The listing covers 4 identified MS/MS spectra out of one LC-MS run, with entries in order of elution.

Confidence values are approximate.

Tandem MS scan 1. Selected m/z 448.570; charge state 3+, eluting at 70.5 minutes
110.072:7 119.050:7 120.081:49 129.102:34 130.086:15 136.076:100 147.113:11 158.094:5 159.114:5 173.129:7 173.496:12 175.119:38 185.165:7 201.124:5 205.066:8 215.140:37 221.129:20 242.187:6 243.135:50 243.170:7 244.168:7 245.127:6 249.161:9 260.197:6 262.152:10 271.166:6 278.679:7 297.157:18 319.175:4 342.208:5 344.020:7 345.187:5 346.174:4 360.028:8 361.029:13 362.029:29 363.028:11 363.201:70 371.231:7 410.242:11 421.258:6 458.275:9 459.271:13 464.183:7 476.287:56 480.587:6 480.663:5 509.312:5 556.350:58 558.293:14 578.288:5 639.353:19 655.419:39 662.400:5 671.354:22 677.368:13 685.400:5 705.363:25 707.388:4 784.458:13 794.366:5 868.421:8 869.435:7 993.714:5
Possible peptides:
- KLDSGGFYITSR 99%
Observed mass: 1342.688 Da
Explained peaks: {"175.119": "y_1", "262.152": "y_2", "363.201": "y_3", "476.287": "y_4", "639.353": "y_5", "242.187": "b_2", "558.293": "b_6", "705.363": "b_7", "868.421": "b_8", "158.094": "y_1-NH3", "245.127": "y_2-NH3", "345.187": "y_3-H2O", "346.174": "y_3-NH3", "458.275": "y_4-H2O", "677.368": "a_7", "215.140": "int. IT", "120.081": "immonium F", "136.076": "immonium Y"}

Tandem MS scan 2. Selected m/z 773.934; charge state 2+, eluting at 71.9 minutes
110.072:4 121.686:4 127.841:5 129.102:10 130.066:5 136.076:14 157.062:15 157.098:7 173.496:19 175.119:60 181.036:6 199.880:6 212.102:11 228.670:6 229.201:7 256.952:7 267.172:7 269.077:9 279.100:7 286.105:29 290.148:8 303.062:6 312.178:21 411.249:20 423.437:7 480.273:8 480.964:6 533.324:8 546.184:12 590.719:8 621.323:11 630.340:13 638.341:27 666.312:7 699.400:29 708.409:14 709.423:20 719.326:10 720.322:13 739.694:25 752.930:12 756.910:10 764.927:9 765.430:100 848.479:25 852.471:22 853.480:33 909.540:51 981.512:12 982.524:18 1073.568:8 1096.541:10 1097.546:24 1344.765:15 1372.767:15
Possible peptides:
- [-17.0265]-QKQNRPIPQWIR 99%
Observed mass: 1545.853 Da
Explained peaks: {"175.119": "y_1", "699.400": "y_5", "909.540": "y_7", "533.324": "y_8++", "638.341": "b_5", "848.479": "b_7", "630.340": "b_10++", "1372.767": "b_11", "621.323": "b_5-NH3", "1344.765": "a_11", "764.927": "precursor-H2O++", "765.430": "precursor-NH3++"}

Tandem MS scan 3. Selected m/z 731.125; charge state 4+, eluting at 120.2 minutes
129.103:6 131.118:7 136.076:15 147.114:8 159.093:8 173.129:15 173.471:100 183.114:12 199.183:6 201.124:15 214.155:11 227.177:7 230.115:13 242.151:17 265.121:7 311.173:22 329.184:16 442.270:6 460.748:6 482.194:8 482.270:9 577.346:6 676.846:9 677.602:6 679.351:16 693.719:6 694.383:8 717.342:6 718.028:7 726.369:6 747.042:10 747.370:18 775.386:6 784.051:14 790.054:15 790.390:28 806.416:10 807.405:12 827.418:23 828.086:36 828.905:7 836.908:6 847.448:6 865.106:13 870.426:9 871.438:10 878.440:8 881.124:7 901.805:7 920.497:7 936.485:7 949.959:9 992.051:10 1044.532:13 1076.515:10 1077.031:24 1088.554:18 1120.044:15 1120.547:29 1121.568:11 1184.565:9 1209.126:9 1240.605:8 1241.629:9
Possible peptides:
- VTQILQSPAFREDLEC[+58.0055]LIQEQM[+15.9949]KK 90%
Observed mass: 2920.471 Da
Explained peaks: {"147.114": "y_1", "679.351": "y_5", "807.405": "y_6", "920.497": "y_7", "460.748": "y_7++", "1076.515": "y_17++", "718.028": "y_17+++", "1120.044": "y_18++", "747.042": "y_18+++", "1240.605": "y_20++", "827.418": "y_20+++", "865.106": "y_21+++", "201.124": "b_2", "329.184": "b_3", "442.270": "b_4", "129.103": "y_1-H2O", "790.390": "y_6-NH3", "1044.532": "y_17-CH4SO++", "183.114": "b_2-H2O", "311.173": "b_3-H2O", "1241.629": "b_21-H2O++", "173.129": "a_2", "747.370": "y_18+++ isotope", "1120.547": "y_18++ isotope"}

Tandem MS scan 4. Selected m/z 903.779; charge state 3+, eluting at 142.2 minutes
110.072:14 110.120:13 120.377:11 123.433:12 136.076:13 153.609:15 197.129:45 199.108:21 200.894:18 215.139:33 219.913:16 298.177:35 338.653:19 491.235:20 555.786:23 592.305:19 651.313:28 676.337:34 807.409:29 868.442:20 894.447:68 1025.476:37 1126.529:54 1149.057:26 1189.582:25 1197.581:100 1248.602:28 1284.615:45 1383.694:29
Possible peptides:
- LTTPTYGDLNHLVSATMSGVTTC[+58.0055]LR 90%
Observed mass: 2708.315 Da
Explained peaks: {"651.313": "y_5", "807.409": "y_7", "894.447": "y_8", "1025.476": "y_9", "1126.529": "y_10", "1197.581": "y_11", "1284.615": "y_12", "1383.694": "y_13", "1149.057": "y_21++", "215.139": "b_2", "197.129": "b_2-H2O", "298.177": "b_3-H2O", "199.108": "int. TP", "110.072": "immonium H", "136.076": "immonium Y"}

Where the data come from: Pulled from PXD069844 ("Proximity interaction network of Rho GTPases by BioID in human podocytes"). The sample was taken from Homo sapiens. The sample: material: immortalized podocytes, streptavidin pulldown; treatment: BioID bait Rac1; genotype: wild type. Digest: trypsin. Instrument used: Orbitrap Fusion.